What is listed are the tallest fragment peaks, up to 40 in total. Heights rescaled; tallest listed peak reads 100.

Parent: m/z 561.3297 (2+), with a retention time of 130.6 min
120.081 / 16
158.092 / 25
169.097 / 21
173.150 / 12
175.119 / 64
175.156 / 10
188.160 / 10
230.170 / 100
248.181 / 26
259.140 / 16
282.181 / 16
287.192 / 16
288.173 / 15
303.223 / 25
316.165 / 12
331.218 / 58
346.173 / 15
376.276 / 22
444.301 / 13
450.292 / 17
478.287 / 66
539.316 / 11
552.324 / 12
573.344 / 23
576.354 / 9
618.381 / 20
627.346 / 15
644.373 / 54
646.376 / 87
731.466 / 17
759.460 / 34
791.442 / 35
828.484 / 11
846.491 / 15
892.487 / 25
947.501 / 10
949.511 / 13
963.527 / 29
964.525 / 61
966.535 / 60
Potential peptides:
1. [TMT6plex]-TFPALSTR, 0.99
Chemical formula: C48[13C]4H85N12[15N]O14; Mass error: +0.4 ppm; Explained intensity: 67%; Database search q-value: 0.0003; Source protein: Neuropilin-1 (NRP1, O14786); Neutral mass: 1120.645 Da
Labelled peaks:
120.081 / 16 imm(F)
158.092 / 25 y1-17
169.097 / 21 PA internal
173.150 / 12 ?
175.119 / 64 y1
175.156 / 10 ?
188.160 / 10 ?
230.170 / 100 cleaved tag
248.181 / 26 ?
259.140 / 16 y2-17
282.181 / 16 PAL internal
287.192 / 16 ?
288.173 / 15 ?
303.223 / 25 a1
316.165 / 12 FPA internal
331.218 / 58 b1
346.173 / 15 y3-17
376.276 / 22 ?
444.301 / 13 ?
450.292 / 17 a2
478.287 / 66 b2
539.316 / 11 ?
552.324 / 12 parent-18^2
573.344 / 23 ?
576.354 / 9 ?
618.381 / 20 a4
627.346 / 15 y6-17
644.373 / 54 y6
646.376 / 87 b4
731.466 / 17 a5
759.460 / 34 b5
791.442 / 35 y7
828.484 / 11 b6-18
846.491 / 15 b6
892.487 / 25 ?
947.501 / 10 ?
949.511 / 13 ?
963.527 / 29 ?
964.525 / 61 ?
966.535 / 60 ?

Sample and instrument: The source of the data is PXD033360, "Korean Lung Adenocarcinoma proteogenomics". Source organism: Homo sapiens. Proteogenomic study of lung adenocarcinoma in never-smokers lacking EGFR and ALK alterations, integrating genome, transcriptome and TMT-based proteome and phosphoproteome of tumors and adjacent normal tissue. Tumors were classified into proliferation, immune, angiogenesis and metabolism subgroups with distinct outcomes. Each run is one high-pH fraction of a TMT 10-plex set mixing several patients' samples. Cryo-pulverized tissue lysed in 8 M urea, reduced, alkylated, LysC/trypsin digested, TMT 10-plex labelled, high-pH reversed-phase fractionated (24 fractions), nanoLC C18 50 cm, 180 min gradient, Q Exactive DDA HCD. Sample conditions: material: lung tissue; clinical group: never-smoker lung adenocarcinoma without EGFR or ALK alteration; extract: tryptic peptides, high-pH reversed-phase fraction, global proteome; fraction: 14. Digest: trypsin. Spectra were acquired by HCD fragmentation; the instrument was Q Exactive.